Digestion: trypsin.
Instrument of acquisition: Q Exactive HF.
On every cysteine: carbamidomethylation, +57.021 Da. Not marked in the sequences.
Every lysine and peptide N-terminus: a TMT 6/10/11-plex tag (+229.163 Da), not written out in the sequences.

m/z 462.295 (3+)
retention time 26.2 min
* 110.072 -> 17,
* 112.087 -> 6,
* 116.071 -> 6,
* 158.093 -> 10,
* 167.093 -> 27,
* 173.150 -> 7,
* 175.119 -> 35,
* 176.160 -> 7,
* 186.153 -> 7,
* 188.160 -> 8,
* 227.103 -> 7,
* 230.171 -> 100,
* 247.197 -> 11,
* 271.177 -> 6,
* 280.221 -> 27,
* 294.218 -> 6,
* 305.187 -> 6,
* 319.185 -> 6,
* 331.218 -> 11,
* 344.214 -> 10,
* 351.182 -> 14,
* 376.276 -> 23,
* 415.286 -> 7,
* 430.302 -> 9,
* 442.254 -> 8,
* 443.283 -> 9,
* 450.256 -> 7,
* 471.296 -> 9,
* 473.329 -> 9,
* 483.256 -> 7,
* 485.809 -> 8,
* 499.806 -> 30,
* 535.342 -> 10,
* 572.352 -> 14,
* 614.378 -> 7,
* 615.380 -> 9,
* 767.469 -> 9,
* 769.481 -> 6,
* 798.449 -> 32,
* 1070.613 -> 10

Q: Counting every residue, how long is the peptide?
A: Residues: 9.

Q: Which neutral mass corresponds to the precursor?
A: Evaluating 3 × (m/z − 1.00728) gives 1383.863 Da.

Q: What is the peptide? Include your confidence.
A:
- KPEAGGVIR	0.99

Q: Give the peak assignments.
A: R-NH3 immonium (112.087), y1-NH3 (158.093), y1 (175.119), cleaved tag (230.171), y2-NH3 (271.177), b1 2+ (294.218), b5 2+ (471.296), b6 2+ (499.806), y6 (572.352), y8 (798.449)

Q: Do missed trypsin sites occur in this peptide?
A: None were missed.

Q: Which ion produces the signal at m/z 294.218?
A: The peak at m/z 294.218 belongs to b1 2+, i.e. the first residue (K), charge 2+.

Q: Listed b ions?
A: b1, b5 and b6.